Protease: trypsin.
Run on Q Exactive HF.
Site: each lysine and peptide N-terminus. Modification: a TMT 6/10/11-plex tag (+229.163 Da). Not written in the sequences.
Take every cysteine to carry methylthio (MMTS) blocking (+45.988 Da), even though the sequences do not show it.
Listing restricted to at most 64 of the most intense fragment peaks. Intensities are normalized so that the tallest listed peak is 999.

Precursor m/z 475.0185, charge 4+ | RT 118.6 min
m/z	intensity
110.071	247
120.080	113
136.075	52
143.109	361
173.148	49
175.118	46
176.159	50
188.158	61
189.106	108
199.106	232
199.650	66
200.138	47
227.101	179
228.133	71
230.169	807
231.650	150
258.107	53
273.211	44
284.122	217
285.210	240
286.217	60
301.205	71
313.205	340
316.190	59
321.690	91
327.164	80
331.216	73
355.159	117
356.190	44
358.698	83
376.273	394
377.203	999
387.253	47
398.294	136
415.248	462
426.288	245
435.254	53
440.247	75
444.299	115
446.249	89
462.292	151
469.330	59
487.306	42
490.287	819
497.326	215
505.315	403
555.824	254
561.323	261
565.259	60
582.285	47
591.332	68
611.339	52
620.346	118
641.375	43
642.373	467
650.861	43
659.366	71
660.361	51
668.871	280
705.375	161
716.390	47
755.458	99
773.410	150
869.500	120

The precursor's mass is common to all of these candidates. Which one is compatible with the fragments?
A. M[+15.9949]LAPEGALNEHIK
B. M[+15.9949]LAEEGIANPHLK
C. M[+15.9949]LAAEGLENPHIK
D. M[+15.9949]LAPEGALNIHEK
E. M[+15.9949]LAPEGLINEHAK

Select D (M[+15.9949]LAPEGALNIHEK). The matched b and y ions number 11 for A, 6 for B, 6 for C, 14 for D and 8 for E.

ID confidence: 99%
Interpreted peaks: y1 376.27, y2 505.32, y3 642.37, y3²⁺ 321.69, y4 755.46, y5 869.50, y5²⁺ 435.25, y8²⁺ 555.82, y9²⁺ 620.35, y10²⁺ 668.87, y10³⁺ 446.25, b1 377.20, b2 490.29, b3 561.32, y2-H2O 487.31, y9-H2O²⁺ 611.34, y10-NH3²⁺ 660.36, b2-CH4SO 426.29, b3-CH4SO 497.33, a2 462.29, int. PE-CO 199.11, int. LN-CO 200.14, int. PE 227.10, int. LN 228.13, int. EGA 258.11, int. PEG 284.12, int. APEG 355.16, int. GALN 356.19, int. PEGALN 582.29, immonium H 110.07, whole tag 230.17